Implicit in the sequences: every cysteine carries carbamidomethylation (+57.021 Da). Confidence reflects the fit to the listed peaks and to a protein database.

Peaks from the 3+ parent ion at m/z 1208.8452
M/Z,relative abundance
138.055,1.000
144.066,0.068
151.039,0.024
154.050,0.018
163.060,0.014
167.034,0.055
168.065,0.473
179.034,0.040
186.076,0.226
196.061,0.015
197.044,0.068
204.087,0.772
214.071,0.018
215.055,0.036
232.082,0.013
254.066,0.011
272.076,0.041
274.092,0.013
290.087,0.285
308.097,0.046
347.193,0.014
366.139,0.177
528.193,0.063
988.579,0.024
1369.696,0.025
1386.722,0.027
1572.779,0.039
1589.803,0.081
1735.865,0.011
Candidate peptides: not identified

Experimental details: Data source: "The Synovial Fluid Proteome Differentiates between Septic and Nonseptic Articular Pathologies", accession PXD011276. The biological material was derived from Equus caballus. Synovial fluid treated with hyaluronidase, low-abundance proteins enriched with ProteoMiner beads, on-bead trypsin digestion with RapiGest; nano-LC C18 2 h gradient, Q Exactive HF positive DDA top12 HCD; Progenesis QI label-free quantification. Experimental condition: material: synovial fluid; health: healthy; collection: post mortem, abattoir; extract: ProteoMiner low-abundance protein enrichment, on-bead tryptic digest. The protease here was trypsin.